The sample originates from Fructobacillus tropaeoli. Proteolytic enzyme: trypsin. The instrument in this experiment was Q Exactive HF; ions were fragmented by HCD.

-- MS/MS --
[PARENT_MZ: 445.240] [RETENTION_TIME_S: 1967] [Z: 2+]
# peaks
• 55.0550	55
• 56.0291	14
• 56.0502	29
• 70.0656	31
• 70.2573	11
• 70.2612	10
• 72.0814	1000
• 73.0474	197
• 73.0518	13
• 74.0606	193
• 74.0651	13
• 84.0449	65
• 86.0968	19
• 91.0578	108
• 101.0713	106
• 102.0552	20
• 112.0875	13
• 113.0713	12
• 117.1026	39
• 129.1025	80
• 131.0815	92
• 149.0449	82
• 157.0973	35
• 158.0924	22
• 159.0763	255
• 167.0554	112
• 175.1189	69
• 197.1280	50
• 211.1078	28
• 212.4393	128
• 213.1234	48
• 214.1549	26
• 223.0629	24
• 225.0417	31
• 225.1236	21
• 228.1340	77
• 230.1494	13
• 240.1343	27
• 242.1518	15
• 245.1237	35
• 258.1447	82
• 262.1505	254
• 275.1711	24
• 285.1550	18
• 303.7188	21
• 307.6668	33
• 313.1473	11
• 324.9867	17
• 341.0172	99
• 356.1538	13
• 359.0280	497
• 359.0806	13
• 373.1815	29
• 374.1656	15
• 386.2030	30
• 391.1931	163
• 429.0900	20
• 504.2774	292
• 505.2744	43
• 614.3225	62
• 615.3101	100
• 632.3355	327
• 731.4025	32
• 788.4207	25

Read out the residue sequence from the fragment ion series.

Precursor m/z = 445.240, charge = 2+, neutral mass = 888.465 Da.

Starting from water plus a proton (19.018), the y series reads from the C-terminus:
y1 175.1189: +156.1011 = R
y2 262.1505: +87.0316 = S
y3 391.1931: +129.0426 = E
y4 504.2774: +113.0843 = L/I
y5 632.3355: +128.0581 = Q
y6 731.4025: +99.0670 = V
y7 788.4207: +57.0182 = G
End of the y ladder to MH+: 101.05 = T

b ladder (N-terminus first), start = proton (1.007):
b2 159.0763: +158.0690 = a mass that would fit A + S, or G + T
b3 258.1447: +99.0684 = V
b4 386.2030: +128.0583 = Q

Matched peptide: TGVQIESR. Calculated mass: 888.466 Da. The ladders do not distinguish L from I.

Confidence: 99%
Interpreted peaks: 72.0814 (V immonium), 74.0606 (a1+), 84.0449 (E-H2O immonium), 86.0968 (L/I immonium), 101.0713 (Q immonium), 102.0552 (E immonium), 112.0875 (R-NH3 immonium), 129.1025 (GV-CO internal), 131.0815 (a2+), 157.0973 (GV internal), 158.0924 (y1-NH3+), 159.0763 (b2+), 175.1189 (y1+), 214.1549 (QI-CO internal), 228.1340 (VQ internal), 230.1494 (a3+), 240.1343 (b3-H2O+), 242.1518 (QI internal), 245.1237 (y2-NH3+), 258.1447 (b3+), 262.1505 (y2+), 285.1550 (GVQ internal), 307.6668 (y5-H2O++), 373.1815 (y3-H2O+), 374.1656 (y3-NH3+), 386.2030 (b4+), 391.1931 (y3+), 504.2774 (y4+), 614.3225 (y5-H2O+), 615.3101 (y5-NH3+), 632.3355 (y5+), 731.4025 (y6+), 788.4207 (y7+)